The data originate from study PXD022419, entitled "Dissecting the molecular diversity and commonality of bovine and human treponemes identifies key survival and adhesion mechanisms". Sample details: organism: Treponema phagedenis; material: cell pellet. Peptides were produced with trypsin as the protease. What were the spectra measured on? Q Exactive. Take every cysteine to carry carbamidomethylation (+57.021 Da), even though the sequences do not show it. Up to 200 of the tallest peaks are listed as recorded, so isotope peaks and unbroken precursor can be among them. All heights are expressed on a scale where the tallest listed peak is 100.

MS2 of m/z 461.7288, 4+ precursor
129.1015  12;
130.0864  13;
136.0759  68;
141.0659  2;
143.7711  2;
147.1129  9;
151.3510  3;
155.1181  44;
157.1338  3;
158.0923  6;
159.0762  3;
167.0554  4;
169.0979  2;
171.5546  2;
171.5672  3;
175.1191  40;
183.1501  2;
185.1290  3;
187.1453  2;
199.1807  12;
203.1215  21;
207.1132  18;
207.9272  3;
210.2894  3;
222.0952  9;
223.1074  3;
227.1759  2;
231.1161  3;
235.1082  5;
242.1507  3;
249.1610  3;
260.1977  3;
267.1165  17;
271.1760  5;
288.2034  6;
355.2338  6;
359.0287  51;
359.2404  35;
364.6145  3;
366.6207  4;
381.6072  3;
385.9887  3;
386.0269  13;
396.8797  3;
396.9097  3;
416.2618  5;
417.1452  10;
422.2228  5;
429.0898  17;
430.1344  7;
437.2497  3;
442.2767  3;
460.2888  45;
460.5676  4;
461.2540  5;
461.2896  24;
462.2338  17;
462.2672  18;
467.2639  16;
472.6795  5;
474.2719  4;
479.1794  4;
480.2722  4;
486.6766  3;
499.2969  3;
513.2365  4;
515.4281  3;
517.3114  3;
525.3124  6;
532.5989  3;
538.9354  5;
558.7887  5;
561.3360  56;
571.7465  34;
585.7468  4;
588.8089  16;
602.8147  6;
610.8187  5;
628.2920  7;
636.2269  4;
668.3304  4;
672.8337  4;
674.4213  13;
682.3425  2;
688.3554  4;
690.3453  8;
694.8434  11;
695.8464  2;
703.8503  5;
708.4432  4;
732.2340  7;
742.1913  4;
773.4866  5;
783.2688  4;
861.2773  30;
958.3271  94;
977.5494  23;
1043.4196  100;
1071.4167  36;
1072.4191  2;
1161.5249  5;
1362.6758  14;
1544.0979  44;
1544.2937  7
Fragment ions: 136.08 = Imm-Y, 158.09 = y1-NH3+, 175.12 = y1+, 203.12 = a2+, 231.12 = b2+, 271.18 = y2-NH3+, 288.20 = y2+, 359.24 = y3+, 442.28 = y4-H2O+, 561.34 = y5+, 674.42 = y6+, 690.35 = y12++, 732.23 = b6+, 773.49 = y7+, 861.28 = b7+, 958.33 = b8+, 1043.42 = a9+, 1071.42 = b9+, 1072.42 = b9+ iso1
First choice: VMYADNEPLVITTAIR + a calcium ion in place of two protons (+37.947 Da) (site open) (90%)
Protein match: HEAT repeat domain-containing protein (FUT82_09015, A0A0B7GSG4)
Location: 140-155